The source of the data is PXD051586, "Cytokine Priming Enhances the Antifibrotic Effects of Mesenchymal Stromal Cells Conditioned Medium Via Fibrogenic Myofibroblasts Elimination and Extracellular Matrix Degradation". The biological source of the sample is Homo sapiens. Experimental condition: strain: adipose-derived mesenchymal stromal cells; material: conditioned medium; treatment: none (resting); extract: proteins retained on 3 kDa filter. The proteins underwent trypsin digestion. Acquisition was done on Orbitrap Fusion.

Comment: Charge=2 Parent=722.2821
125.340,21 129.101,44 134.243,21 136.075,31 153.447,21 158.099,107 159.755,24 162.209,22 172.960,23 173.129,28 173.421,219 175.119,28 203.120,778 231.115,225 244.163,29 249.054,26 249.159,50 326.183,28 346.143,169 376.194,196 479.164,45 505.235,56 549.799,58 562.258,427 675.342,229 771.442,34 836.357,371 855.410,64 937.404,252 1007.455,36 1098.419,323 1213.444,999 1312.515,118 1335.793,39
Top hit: MVDC[Carboxymethyl]TC[Carboxymethyl]LGEGSGR (confidence 99%)
PTMs: carboxymethylation on C4 and carboxymethylation on C6
Chemical formula: C54H90N16O24S3
Calculated mass: 1442.5476 Da
Mass error: +1.4 ppm
Explained intensity: 81%
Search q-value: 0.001
Protein match: Fibronectin (FN1, P02751)
Location: 210-222
Species: Homo sapiens
Observed mass: 1442.550 Da
Cleavage: one end was not made by the enzyme
Fragment annotation: 175.119: y1+; 203.120: a2+; 231.115: b2+; 346.143: b3+; 376.194: y4+; 505.235: y5+; 562.258: y6+; 675.342: y7+; 836.357: y8+; 937.404: y9+; 1098.419: y10+; 1213.444: y11+; 1312.515: y12+